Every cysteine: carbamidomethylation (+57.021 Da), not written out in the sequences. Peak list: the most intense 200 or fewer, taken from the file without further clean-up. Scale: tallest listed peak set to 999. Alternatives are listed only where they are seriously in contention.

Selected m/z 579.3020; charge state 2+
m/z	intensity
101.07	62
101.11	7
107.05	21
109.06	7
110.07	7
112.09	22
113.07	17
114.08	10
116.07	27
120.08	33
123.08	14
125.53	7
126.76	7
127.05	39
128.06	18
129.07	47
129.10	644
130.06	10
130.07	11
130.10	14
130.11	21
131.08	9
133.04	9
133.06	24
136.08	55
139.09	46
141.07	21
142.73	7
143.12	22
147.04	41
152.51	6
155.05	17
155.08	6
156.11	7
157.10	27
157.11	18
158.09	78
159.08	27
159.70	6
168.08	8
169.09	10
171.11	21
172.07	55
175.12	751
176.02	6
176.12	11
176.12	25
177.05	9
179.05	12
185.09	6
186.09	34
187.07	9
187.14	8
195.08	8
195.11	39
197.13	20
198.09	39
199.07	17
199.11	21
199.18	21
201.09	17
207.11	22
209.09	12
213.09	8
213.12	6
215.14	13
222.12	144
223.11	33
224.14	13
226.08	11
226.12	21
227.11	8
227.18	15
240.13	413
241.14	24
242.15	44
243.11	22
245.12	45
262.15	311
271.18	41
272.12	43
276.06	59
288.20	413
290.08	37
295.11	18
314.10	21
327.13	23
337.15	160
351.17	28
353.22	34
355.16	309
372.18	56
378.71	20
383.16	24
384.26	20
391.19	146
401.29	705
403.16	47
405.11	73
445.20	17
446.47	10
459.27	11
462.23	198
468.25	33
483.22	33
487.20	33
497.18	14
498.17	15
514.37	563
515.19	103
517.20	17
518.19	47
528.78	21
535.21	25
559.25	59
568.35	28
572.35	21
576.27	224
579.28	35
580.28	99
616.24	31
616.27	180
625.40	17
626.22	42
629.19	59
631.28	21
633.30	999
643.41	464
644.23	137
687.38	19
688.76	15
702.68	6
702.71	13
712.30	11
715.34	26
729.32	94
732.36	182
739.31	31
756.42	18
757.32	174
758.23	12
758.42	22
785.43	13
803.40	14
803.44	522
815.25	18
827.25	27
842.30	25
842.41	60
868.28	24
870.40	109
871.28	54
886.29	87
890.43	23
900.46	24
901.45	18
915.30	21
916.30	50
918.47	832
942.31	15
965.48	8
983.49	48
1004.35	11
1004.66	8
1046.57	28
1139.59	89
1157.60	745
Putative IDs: {"(-17.03)-QKDCEILIR": 0.99}
PTMs: cyclisation to pyroglutamate on the N-terminus
Calculated mass: 1156.5910 Da
Precursor mass error: -1.4 ppm
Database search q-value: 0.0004
Order taken from the database: none
Peak annotations:
mz,ion
175.12,y1 +R
288.20,y2 +I
401.29,y3 +L
514.37,y4 +I
643.41,y5 +E
803.44,y6 +C
918.47,y7 +D
1046.57,y8 +K
240.13,b2 +(-17.03)-QK
355.16,b3 +D
515.19,b4 +C
644.23,b5 +E
757.32,b6 +I
870.40,b7 +L
983.49,b8 +I
157.11,y1-18
158.09,y1-17
271.18,y2-17
384.26,y3-17
625.40,y5-18
785.43,y6-18
900.46,y7-18
901.45,y7-17
222.12,b2-18
223.11,b2-17
337.15,b3-18
497.18,b4-18
498.17,b4-17
626.22,b5-18
739.31,b6-18
965.48,b8-18
487.20,a4
616.24,a5
729.32,a6
842.41,a7
1157.60,prec
199.18,internal IL-28
227.18,internal IL
276.06,internal DC
290.08,internal CE
403.16,internal CEI
405.11,internal DCE
518.19,internal DCEI
101.07,imm. Q
101.11,imm. K
112.09,imm. R-17
133.04,imm. C(cam)
176.12,y1 isotope
241.14,b2 isotope

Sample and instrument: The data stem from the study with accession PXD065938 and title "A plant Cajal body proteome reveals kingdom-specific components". This one is from Nicotiana benthamiana. Recorded for this sample: material: leaf; extract: streptavidin-enriched biotinylated proteins; treatment: biotin labelling; method: Q Exactive HF, top7; pooled peak list. Protease: trypsin. Fragments with a clear isotope pattern were recalculated as singly charged ions.